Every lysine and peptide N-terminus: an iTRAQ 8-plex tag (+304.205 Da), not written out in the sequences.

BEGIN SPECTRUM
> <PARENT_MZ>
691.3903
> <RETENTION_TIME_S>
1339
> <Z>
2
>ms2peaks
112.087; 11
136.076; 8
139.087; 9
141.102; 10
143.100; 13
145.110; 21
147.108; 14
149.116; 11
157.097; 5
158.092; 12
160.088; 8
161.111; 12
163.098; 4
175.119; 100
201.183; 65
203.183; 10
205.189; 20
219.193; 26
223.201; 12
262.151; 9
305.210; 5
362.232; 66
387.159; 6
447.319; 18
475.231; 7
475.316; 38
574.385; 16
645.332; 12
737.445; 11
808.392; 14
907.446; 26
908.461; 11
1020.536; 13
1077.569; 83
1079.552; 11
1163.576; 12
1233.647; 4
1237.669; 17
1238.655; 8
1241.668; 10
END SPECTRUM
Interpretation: GIVYAVANDR - 99%
Mods: only the fixed ones; Elemental formula: C54[13C]7H100N17[15N]O18; Monoisotopic mass: 1380.7668 Da; Precursor mass error: -0.6 ppm; Share of listed intensity explained: 47%; Cleavages seen: 6 of 9; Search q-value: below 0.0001; Measured neutral mass: 1380.766 Da
Peak identities: 175.12 -> y1 | 362.23 -> b1 | 475.32 -> b2 | 907.45 -> y8 | 447.32 -> a2 | 574.39 -> b3 | 808.39 -> y7 | 1020.54 -> y9 | 158.09 -> y1-17 | 645.33 -> y6 | 737.45 -> b4 | 112.09 -> imm. R-17 | 136.08 -> imm. Y | 475.23 -> y4 | 387.16 -> y3-17 | 305.21 -> intact tag

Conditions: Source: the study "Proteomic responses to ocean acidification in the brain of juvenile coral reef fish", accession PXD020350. Sampled organism(s): Acanthochromis polyacanthus. Proteolysis: trypsin. Analysis was carried out on Q Exactive HF.